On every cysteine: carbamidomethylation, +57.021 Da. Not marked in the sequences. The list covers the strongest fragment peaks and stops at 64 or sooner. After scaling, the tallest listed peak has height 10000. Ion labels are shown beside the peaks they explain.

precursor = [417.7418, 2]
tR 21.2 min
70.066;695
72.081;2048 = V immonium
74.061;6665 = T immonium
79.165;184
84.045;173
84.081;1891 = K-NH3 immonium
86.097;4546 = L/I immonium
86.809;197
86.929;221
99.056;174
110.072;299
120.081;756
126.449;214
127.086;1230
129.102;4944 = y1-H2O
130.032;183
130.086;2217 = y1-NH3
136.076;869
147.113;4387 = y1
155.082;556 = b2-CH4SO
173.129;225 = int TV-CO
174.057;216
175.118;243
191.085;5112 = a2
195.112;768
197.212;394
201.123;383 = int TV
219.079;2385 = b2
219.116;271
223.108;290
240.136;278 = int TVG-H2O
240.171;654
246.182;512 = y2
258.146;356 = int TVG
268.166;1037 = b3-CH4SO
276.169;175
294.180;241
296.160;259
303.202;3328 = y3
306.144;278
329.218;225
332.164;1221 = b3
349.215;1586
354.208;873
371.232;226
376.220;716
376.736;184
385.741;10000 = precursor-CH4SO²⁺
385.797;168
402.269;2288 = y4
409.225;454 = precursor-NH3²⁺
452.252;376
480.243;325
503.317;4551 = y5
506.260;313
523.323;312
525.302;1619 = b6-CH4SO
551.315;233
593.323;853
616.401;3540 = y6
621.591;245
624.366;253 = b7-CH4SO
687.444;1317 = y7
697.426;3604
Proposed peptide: M[+15.9949]ALTVGVK (confidence 0.99)
Theoretical neutral mass: 833.4681 Da
Cleavages seen: 7 of 7
Residues the ladder does not order: none

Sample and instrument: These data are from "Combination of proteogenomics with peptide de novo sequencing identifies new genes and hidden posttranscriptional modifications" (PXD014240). Sample organism: Sordaria macrospora. Recorded for this sample: strain: R19027 (wild type); genotype: wild type; genome: PRJNA391581; material: mycelium; time: 7 days; medium: BMM liquid medium; method: trypsin digestion, pH 8. Enzymatic digestion was performed using trypsin.